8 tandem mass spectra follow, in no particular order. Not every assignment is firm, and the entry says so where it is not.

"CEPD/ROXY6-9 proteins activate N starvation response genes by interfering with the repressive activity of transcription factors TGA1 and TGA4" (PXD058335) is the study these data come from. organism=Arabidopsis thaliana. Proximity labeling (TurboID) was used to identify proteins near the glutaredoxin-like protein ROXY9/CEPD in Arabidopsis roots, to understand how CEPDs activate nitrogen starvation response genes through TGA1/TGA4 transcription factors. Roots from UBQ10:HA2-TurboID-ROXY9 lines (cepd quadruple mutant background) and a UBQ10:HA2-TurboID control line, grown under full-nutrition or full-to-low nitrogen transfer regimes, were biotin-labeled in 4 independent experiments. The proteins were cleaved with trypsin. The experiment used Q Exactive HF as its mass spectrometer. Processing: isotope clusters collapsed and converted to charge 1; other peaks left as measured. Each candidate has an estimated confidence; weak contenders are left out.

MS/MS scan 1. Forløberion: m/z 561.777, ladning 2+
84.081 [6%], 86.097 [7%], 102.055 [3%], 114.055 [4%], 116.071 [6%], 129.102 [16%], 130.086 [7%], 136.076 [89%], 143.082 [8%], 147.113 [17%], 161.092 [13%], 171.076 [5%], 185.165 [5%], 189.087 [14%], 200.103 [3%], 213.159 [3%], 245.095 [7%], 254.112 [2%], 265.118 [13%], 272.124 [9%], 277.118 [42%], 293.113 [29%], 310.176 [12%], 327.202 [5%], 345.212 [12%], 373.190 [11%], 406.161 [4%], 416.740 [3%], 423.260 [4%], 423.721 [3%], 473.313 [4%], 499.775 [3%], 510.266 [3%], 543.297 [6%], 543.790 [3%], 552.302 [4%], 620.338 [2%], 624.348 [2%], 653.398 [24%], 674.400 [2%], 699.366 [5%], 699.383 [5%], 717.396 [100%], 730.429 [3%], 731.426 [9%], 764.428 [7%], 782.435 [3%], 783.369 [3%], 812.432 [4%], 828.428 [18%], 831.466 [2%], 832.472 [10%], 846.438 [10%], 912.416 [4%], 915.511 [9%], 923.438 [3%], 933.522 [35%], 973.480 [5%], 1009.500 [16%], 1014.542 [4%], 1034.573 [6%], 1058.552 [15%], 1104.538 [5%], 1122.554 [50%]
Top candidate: [Acetyl]-AYEPM[Oxidation]KPTK (confidence 99%)
Stretches of unproven order: M5-K6, P7-T8
Peak assignments: 717.396 y6, 136.076 imm Y, 1122.554 parent, 277.118 b2, 293.113 int. YE, 653.398 y6-CH4SO, 828.428 y7-H2O, 147.113 y1, 129.102 y1-H2O, 1009.500 y8, 265.118 int. YE-CO, 345.212 y3, 373.190 int. PM[Oxidation]K, 846.438 y7, 130.086 y1-NH3, 245.095 int. PM[Oxidation], 84.081 imm K-NH3, 327.202 y3-H2O, 699.383 y6-H2O, 114.055 b1, 406.161 b3, 102.055 imm E, 782.435 y7-CH4SO, 423.721 y7++, 620.338 y5

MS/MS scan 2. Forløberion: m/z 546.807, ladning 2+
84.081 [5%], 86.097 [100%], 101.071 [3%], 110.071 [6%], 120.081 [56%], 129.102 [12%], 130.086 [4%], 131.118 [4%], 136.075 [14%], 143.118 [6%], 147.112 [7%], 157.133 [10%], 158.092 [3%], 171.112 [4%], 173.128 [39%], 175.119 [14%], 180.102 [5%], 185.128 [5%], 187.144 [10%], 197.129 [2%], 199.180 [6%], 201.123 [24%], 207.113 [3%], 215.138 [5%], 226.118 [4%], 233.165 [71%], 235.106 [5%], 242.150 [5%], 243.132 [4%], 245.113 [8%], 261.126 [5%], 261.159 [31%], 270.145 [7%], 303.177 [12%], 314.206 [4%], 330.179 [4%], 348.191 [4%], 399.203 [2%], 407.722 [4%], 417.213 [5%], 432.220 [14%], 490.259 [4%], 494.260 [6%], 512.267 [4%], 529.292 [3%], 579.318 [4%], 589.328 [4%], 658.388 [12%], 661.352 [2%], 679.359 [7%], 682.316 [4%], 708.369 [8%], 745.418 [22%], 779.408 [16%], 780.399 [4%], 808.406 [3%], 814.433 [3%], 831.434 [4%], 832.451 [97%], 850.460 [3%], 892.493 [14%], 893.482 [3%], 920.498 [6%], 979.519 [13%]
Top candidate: LFSSIIEAGR (confidence 99%)
Stretches of unproven order: A8-G9
Peak assignments: 86.097 imm L/I, 832.451 y8, 233.165 a2, 120.081 imm F, 173.128 int. SI-CO, 261.159 b2, 201.123 int. SI, 745.418 y7, 175.119 y1, 432.220 y4, 979.519 y9, 303.177 y3, 658.388 y6, 215.138 int. IE-CO, 417.213 b4-H2O, 235.106 int. FS, 243.132 int. IE, 330.179 b3-H2O, 490.259 y9++, 407.722 y8-H2O++, 348.191 b3, 314.206 int. SII, 158.092 y1-NH3, 207.113 int. FS-CO, 814.433 y8-H2O

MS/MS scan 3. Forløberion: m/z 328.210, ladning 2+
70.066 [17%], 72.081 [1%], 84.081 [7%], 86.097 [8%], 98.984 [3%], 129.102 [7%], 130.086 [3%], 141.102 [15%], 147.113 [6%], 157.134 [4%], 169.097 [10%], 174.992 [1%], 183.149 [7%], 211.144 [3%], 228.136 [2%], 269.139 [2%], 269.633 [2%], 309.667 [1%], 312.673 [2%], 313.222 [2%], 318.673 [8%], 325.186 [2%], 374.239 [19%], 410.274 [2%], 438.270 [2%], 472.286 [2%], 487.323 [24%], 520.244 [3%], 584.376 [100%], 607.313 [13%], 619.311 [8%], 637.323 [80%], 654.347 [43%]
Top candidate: APLGGLK (confidence 98%)
Stretches of unproven order: G4-L6
Peak assignments: 584.376 y6, 487.323 y5, 374.239 y4, 70.066 imm P, 141.102 a2, 169.097 b2, 86.097 imm L/I, 84.081 imm K-NH3, 129.102 y1-H2O, 183.149 int. PL-CO, 147.113 y1, 211.144 int. PL, 130.086 y1-NH3, 325.186 int. PLGG, 438.270 int. PLGGL, 228.136 int. LGG

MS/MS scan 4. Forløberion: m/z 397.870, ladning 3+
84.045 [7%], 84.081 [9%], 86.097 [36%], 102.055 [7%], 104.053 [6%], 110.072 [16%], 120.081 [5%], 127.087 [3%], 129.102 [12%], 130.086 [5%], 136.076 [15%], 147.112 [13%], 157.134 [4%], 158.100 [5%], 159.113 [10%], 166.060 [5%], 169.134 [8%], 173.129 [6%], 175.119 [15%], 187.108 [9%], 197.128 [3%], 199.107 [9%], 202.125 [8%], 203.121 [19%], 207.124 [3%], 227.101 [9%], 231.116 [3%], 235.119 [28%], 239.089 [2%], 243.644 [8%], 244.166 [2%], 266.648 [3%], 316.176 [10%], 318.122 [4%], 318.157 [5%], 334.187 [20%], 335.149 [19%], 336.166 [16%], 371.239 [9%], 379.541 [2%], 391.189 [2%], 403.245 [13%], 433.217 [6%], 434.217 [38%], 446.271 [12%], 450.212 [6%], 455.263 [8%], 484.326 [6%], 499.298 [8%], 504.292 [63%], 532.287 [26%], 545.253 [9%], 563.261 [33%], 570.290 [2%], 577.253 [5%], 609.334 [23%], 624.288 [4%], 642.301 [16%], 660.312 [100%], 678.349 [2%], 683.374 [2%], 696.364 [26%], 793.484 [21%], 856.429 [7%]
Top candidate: TPHPVPEVC[Carbamidomethyl]R (confidence 99%)
Stretches of unproven order: T1-P2
Peak assignments: 660.312 y5, 504.292 a5, 434.217 y3, 563.261 y4, 532.287 b5, 334.187 int. HPV, 335.149 y2, 336.166 b3, 110.072 imm H, 642.301 y5-H2O, 175.119 y1, 199.107 b2, 545.253 y4-H2O, 856.429 y7, 102.055 imm E, 84.045 imm E-H2O, 433.217 b4, 318.157 b3-H2O, 318.122 y2-NH3, 266.648 b5++

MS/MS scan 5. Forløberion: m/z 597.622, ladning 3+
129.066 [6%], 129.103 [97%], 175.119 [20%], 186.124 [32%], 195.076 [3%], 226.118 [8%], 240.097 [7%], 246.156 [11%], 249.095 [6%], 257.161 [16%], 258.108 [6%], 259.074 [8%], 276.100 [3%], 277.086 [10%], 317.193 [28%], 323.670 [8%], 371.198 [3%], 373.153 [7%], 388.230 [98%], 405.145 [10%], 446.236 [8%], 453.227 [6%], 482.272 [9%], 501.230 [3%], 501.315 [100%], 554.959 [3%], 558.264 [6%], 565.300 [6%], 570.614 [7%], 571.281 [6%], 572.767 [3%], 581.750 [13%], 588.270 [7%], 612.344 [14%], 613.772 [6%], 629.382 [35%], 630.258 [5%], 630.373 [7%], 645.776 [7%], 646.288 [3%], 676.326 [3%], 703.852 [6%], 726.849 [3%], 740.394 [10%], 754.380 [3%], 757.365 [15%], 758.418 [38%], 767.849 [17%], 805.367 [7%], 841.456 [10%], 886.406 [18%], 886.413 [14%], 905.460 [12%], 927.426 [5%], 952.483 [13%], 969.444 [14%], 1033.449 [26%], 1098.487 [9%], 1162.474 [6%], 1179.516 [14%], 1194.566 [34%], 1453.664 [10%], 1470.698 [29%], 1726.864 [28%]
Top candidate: AGKPQM[Oxidation]QEM[Oxidation]EQLAAAR (confidence 99%)
Stretches of unproven order: A1-G2, P4-Q5, M6-Q7
Peak assignments: 501.315 y5, 388.230 y4, 758.418 y7, 629.382 y6, 186.124 int. GK, 1470.698 y13-CH4SO, 317.193 y3, 1033.449 b9, 175.119 y1, 886.406 b8, 767.849 y13++, 257.161 b3, 757.365 b7, 969.444 b9-CH4SO, 612.344 y6-NH3, 581.750 b10++, 905.460 y8, 246.156 y2, 841.456 y8-CH4SO, 277.086 int. EM[Oxidation], 405.145 int. M[Oxidation]QE, 482.272 b5, 1098.487 b10-CH4SO, 226.118 int. PQ, 259.074 int. EM[Oxidation]-H2O, 645.776 b11++, 240.097 int. QE-H2O, 373.153 int. PQM[Oxidation], 453.227 y8++, 129.066 b2, 258.108 int. QE, 1162.474 b10, 630.258 int. PQM[Oxidation]QE, 572.767 y10-H2O++, 276.100 int. QM[Oxidation], 646.288 y11-H2O++, 371.198 y4-NH3

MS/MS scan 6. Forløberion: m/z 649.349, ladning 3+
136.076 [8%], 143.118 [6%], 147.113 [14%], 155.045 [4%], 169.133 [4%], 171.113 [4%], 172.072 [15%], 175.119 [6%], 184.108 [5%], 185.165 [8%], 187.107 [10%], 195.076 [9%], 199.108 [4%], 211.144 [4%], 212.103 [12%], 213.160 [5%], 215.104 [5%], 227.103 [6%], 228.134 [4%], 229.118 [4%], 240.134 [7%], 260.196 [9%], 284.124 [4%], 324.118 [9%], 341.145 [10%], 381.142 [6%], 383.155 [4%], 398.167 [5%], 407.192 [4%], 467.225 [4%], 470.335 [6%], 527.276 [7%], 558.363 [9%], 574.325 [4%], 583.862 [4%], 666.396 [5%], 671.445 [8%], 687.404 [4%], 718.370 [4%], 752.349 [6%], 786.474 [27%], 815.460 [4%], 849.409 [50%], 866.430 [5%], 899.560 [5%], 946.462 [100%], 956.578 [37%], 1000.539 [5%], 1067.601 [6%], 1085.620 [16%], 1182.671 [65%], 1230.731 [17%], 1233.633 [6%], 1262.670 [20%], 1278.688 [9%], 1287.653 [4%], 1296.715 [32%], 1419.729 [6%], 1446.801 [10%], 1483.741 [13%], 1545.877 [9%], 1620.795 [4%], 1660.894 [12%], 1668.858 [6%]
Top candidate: VLLM[Oxidation]TLQNAPPGLDYER (confidence 90%)
Stretches of unproven order: V1-L2, M4-T5, N8-A9, G12-D14, Y15-E16
Peak assignments: 946.462 y8, 849.409 y7, 136.076 imm Y, 185.165 a2, 752.349 y6, 175.119 y1, 213.160 b2, 1000.539 b9, 467.225 y3, 815.460 b7, 574.325 b5, 1620.795 y14, 687.404 b6

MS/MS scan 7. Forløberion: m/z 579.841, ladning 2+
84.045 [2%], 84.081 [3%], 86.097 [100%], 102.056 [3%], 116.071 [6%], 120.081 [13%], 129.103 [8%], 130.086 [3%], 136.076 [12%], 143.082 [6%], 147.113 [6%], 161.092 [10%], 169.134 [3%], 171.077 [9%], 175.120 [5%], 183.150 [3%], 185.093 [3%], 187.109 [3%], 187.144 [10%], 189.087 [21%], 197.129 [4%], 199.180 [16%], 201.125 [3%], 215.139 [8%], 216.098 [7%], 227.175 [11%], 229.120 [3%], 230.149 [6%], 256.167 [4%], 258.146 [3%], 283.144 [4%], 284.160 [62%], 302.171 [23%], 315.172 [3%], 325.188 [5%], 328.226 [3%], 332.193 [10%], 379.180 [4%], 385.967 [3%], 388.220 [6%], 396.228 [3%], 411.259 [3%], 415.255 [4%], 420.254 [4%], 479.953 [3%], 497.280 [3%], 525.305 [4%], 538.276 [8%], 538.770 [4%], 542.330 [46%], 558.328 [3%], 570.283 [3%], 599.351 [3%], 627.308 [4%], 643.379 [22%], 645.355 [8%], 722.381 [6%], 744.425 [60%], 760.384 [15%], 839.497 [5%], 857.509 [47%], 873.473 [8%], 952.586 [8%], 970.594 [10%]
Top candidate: STILTTPLNAK (confidence 80%) / STLLTTPINAK (confidence 20%)
Peak assignments under the best match: 86.097 imm L/I, 284.160 b3-H2O, 744.425 y7, 857.509 y8, 542.330 y5, 302.171 b3, 643.379 y6, 189.087 b2, 199.180 int. IL-CO, 227.175 int. IL, 187.144 int. TI-CO, 161.092 a2, 970.594 y9, 332.193 y3, 171.077 b2-H2O, 129.103 y1-H2O, 215.139 int. TI, 952.586 y9-H2O, 147.113 y1, 325.188 int. PLN, 839.497 y8-H2O, 525.305 y5-NH3, 197.129 int. TI-H2O, 415.255 b4, 420.254 y8-H2O++, 130.086 y1-NH3, 84.081 imm K-NH3, 201.125 y2-NH3

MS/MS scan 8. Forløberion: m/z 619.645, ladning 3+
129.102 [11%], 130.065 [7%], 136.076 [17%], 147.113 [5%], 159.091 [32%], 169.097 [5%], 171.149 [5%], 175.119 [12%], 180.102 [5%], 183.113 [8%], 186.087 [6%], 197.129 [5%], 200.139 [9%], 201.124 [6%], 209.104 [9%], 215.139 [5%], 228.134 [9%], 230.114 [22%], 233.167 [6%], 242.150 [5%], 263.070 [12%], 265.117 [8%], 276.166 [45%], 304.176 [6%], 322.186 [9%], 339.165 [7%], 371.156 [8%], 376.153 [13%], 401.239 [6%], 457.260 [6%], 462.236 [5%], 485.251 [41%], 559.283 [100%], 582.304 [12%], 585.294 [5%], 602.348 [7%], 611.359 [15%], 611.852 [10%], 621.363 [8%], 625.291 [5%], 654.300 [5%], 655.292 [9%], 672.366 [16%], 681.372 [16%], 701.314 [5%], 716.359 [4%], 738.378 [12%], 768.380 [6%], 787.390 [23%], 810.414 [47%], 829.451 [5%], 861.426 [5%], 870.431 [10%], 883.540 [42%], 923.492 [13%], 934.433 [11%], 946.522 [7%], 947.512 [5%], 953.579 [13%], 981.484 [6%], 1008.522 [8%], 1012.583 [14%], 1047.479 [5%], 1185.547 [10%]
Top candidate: HALYPVEIM[Oxidation]DIPADTR (confidence 99%)
Stretches of unproven order: H1-A2, A13-D14
Peak assignments: 559.283 y5, 810.414 b7, 276.166 y2, 485.251 b4, 787.390 y7, 136.076 imm Y, 672.366 y6, 681.372 b6, 376.153 int. IM[Oxidation]D, 923.492 b8, 263.070 int. M[Oxidation]D, 582.304 b5, 175.119 y1, 934.433 y8, 870.431 y8-CH4SO, 1185.547 b10, 322.186 b3, 209.104 b2, 768.380 y13++, 304.176 b3-H2O, 169.097 int. PA, 701.314 int. PVEIM[Oxidation]D, 197.129 int. PV, 462.236 y4